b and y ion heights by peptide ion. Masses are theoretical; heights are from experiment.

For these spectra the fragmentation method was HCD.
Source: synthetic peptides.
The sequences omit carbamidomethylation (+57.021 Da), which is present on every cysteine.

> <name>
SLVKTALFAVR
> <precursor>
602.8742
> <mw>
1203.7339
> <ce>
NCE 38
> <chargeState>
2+
m/z (Th)   I (%)      Annotation
================================
175.119    27.9       y1+
201.123    75.8       b2+
265.171    0.3        b5++
274.187    3.4        y2+
300.192    4.3        b3+
345.224    7.3        y3+
428.287    0.4        b4+
453.282    12.4       y8++
492.293    14.4       y4+
502.816    1.8        y9++
529.334    3.5        b5+
559.358    0.7        y10++
600.372    0.8        b6+
605.377    16.9       y5+
676.414    41.3       y6+
713.456    1.2        b7+
777.462    100.0      y7+
860.524    0.6        b8+
905.557    52.9       y8+
931.561    0.3        b9+
1004.625   20.5       y9+

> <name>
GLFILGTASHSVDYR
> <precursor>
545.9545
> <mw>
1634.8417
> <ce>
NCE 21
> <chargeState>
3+
m/z (Th)   I (%)      Annotation
================================
171.113    11.7       b2+
318.181    28.9       b3+
338.182    18.7       y2+
388.688    1.2        y6++
431.265    21.0       b4+
432.204    2.0        y7++
453.209    1.4        y3+
467.723    2.6        y8++
518.246    7.1        y9++
544.349    14.3       b5+
546.757    97.0       y10++
552.278    0.5        y4+
601.371    1.3        b6+
603.299    100.0      y11++
639.310    1.6        y5+
649.841    0.4        b13++
659.841    50.3       y12++
702.419    0.4        b7+
733.375    54.6       y13++
776.369    1.0        y6+
863.401    0.9        y7+
934.438    0.6        y8+
1092.507   0.6        y10+
1205.591   0.3        y11+

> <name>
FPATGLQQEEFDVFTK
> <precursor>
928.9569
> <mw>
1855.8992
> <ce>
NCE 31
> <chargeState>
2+
m/z (Th)   I (%)      Annotation
================================
147.113    39.1       y1+
245.128    74.8       b2+
248.160    82.3       y2+
316.166    37.5       b3+
395.229    100.0      y3+
417.213    16.1       b4+
474.235    9.3        b5+
494.297    57.5       y4+
587.319    23.1       b6+
609.324    28.2       y5+
715.377    28.9       b7+
756.393    30.4       y6+
771.378    12.0       y13++
843.436    18.8       b8+
855.423    58.0       y15++
885.435    32.8       y7+
972.479    22.0       b9+
1014.478   47.5       y8+
1101.521   30.8       b10+
1142.536   41.8       y9+
1248.589   8.3        b11+
1270.595   45.8       y10+
1363.616   49.2       b12+
1383.679   19.0       y11+
1440.701   52.4       y12+
1462.685   11.1       b13+
1541.748   42.5       y13+
1612.785   37.9       y14+

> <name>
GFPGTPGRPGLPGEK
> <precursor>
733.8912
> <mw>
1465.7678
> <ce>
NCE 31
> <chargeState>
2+
m/z (Th)   I (%)      Annotation
================================
147.113    14.4       y1+
205.097    3.0        b2+
430.230    18.0       y4+
460.219    3.4        b5+
504.285    9.2        y10++
554.809    3.7        y11++
631.846    100.0      y13++
1007.563   35.3       y10+
1037.553   4.3        b11+
1165.632   4.8        y12+
1262.685   11.1       y13+

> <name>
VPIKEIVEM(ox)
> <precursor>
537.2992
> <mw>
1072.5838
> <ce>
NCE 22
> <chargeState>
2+
m/z (Th)   I (%)      Annotation
================================
166.053    20.7       y1+
197.128    6.6        b2+
295.096    14.0       y2+
310.213    2.3        b3+
340.721    0.1        b6++
390.255    0.2        b7++
394.164    6.0        y3+
438.307    1.7        b4+
439.239    1.4        y7++
454.776    2.4        b8++
487.765    100.0      y8++
507.248    1.2        y4+
567.350    1.5        b5+
636.291    1.5        y5+
680.434    7.4        b6+
764.386    4.3        y6+
779.503    14.8       b7+
877.470    8.5        y7+
908.545    12.9       b8+
974.523    6.2        y8+

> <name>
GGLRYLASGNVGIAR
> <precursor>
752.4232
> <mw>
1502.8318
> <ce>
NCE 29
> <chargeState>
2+
m/z (Th)   I (%)      Annotation
================================
175.119    100.0      y1+
228.134    11.2       b3+
246.156    16.4       y2+
359.240    4.6        y3+
384.235    57.2       b4+
416.262    15.0       y4+
438.240    3.6        b9++
495.262    13.2       b10++
515.330    11.6       y5+
544.796    13.2       b11++
547.299    5.1        b5+
573.307    21.9       b12++
629.373    7.5        y6+
629.849    12.1       b13++
638.860    8.5        y12++
660.383    11.7       b6+
665.367    4.5        b14++
686.394    31.6       y7+
695.402    5.3        y13++
723.912    17.6       y14++
731.420    53.8       b7+
773.426    71.9       y8+
844.464    82.7       y9+
875.473    7.2        b9+
957.548    48.9       y10+
989.516    24.3       b10+
1088.585   16.4       b11+
1120.611   73.7       y11+
1145.606   30.1       b12+
1258.690   17.4       b13+
1329.727   38.4       b14+

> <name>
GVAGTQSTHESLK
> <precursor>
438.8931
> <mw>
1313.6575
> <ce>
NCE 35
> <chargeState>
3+
m/z (Th)   I (%)      Annotation
================================
147.113    79.1       y1+
157.097    74.7       b2+
228.134    11.8       b3+
260.197    17.2       y2+
347.229    24.9       y3+
401.209    9.5        y7++
465.238    19.0       y8++
476.271    23.2       y4+
515.762    28.1       y9++
544.273    32.6       y10++
579.791    32.3       y11++
613.330    37.4       y5+
714.378    29.6       y6+
801.410    100.0      y7+
929.469    25.7       y8+

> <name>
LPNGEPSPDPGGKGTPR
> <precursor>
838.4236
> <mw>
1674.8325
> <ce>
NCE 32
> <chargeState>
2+
m/z (Th)   I (%)      Annotation
================================
175.119    2.6        y1+
211.144    3.6        b2+
272.172    2.0        y2+
325.187    3.3        b3+
382.208    4.0        b4+
430.241    4.1        y4+
491.259    4.0        y10++
511.251    48.7       b5+
583.302    17.2       y12++
676.334    3.3        y14++
733.355    3.0        y15++
769.432    100.0      y8+
781.882    32.4       y16++
884.458    3.9        y9+
907.416    38.1       b9+
981.511    15.3       y10+
1165.596   77.1       y12+
1465.703   3.3        y15+

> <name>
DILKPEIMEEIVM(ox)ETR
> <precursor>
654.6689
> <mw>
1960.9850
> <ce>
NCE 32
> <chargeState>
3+
m/z (Th)   I (%)      Annotation
================================
175.119    14.3       y1+
229.118    30.1       b2+
276.167    31.2       y2+
276.626    2.6        y4++
326.160    18.5       y5++
342.202    12.9       b3+
382.702    5.9        y6++
405.209    26.6       y3+
447.223    1.1        y7++
470.297    4.2        b4+
552.245    66.5       y4+
567.350    1.0        b5+
599.805    3.4        b10++
651.313    100.0      y5+
696.393    19.3       b6+
746.855    5.0        y12++
764.397    39.3       y6+
779.399    1.7        b13++
809.477    54.3       b7+
810.902    3.7        y13++
867.444    1.9        y14++
893.440    28.4       y7+
894.444    13.3       b15++
940.517    23.2       b8+
1022.482   23.1       y8+
1069.560   15.6       b9+
1153.523   3.8        y9+
1198.602   29.9       b10+
1266.607   1.4        y10+
1311.687   4.9        b11+
1492.702   2.4        y12+